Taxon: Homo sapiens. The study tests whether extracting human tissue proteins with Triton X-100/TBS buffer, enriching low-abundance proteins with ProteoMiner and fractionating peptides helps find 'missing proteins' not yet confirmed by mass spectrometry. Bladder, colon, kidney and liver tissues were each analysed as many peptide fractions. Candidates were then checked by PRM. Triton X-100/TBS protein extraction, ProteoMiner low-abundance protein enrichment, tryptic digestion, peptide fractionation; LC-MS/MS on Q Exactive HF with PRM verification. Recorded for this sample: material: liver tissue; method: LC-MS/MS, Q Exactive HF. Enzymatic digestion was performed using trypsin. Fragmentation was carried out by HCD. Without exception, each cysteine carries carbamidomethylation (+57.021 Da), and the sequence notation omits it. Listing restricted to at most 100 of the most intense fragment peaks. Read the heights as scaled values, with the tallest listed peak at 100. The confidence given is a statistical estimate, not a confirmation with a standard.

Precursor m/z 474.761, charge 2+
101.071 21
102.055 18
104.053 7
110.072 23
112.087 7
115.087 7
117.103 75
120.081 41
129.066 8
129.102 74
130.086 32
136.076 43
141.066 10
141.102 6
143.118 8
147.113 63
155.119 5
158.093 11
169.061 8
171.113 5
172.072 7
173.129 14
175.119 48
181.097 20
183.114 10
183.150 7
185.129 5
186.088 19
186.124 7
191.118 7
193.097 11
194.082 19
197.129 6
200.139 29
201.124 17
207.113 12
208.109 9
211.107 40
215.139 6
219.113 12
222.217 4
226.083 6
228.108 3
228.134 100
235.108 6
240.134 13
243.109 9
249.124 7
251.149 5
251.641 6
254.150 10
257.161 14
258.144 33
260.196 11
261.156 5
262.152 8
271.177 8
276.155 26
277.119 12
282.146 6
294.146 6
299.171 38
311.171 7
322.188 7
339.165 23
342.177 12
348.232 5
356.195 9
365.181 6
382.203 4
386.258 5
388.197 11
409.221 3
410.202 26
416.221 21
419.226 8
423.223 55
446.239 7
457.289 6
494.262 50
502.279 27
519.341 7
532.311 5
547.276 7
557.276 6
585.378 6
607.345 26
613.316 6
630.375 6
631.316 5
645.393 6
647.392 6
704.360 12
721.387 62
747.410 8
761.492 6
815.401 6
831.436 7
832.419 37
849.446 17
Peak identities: y_1 +K (147.113); y_2 +E (276.155); y_3 +F (423.223); y_4 +A (494.262); y_5 +L (607.345); y_6 +N (721.387); y_7 +Q (849.446); b_2 +VQ (228.134); b_3 +N (342.177); y_1-H2O (129.102); y_1-NH3 (130.086); y_2-H2O (258.144); y_6-NH3 (704.360); y_7-H2O (831.436); y_7-NH3 (832.419); y_7-H2O(2+) (416.221); b_2-NH3 (211.107); a_2 (200.139); int. LA (185.129); int. AF-CO (191.118); int. AF (219.113); int. QN (243.109); int. FE-CO (249.124); int. FE (277.119); int. NLA (299.171); int. QNL (356.195); int. NLAF (446.239); Imm-Q (101.071); Imm-E (102.055); Imm-F (120.081)
Peptide: VQNLAFEK
ID confidence: near certain, 99%
Next best: none found
PTMs: none
Formula: C43H69N11O13
Theoretical neutral mass: 947.5076 Da
From protein: Protein phosphatase 1 regulatory subunit 3B (PPP1R3B, Q86XI6)
Residues: 151-158
Species: Homo sapiens
Precursor neutral mass: 947.507 Da